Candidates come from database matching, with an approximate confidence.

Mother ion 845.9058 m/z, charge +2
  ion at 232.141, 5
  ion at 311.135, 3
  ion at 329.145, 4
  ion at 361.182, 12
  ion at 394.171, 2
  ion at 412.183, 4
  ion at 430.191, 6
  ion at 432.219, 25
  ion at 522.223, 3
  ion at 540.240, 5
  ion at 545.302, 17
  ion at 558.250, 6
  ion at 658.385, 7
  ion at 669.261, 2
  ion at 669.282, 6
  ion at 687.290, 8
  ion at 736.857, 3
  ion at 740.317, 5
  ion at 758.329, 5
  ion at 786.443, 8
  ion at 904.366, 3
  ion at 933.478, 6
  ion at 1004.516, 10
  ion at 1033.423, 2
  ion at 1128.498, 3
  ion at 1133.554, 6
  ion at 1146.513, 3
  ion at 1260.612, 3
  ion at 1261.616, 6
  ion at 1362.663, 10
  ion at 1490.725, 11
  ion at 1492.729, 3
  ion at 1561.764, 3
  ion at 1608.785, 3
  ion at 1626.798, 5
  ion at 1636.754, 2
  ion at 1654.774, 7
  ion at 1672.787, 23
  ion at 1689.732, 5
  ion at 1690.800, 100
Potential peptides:
- EAQTQEAM[Oxidation]QLLAEGR (prob. 99%)
Mods: oxidation on M8; Molecular formula: C68H115N21O27S; Calculated monoisotopic mass: 1689.7992 Da; Precursor error: -1.3 ppm; Bond coverage: 13 of 14; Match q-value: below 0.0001; From protein: Type II and III secretion system protein (Amuc_1098, B2UR39); Protein positions: 65-79; Protein's organism: Akkermansia muciniphila; Residues whose order the peaks leave open: G14-R15
Annotation: 232.14 y2, 361.18 y3, 432.22 y4, 545.30 y5, 658.39 y6, 786.44 y7, 933.48 y8, 1004.52 y9, 1133.55 y10, 1261.62 y11, 1362.66 y12, 1490.73 y13, 1561.76 y14, 329.15 b3, 430.19 b4, 558.25 b5, 687.29 b6, 758.33 b7, 1033.42 b9, 1146.51 b10, 736.86 y13-H2O^2, 311.14 b3-H2O, 412.18 b4-H2O, 540.24 b5-H2O, 669.28 b6-H2O, 740.32 b7-H2O, 1128.50 b10-H2O, 1690.80 precursor

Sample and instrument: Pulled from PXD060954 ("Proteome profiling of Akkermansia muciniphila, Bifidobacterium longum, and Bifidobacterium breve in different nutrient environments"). The material is from Akkermansia muciniphila ATCC BAA-835. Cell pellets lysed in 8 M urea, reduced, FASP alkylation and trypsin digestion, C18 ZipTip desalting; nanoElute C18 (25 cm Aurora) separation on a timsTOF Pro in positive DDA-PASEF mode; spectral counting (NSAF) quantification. Experimental condition: strain: ATCC BAA-835; treatment: monoculture; medium: BHI base medium; material: cell pellet; time: 24 h. The digestion used trypsin. For these measurements the instrument was timsTOF Pro.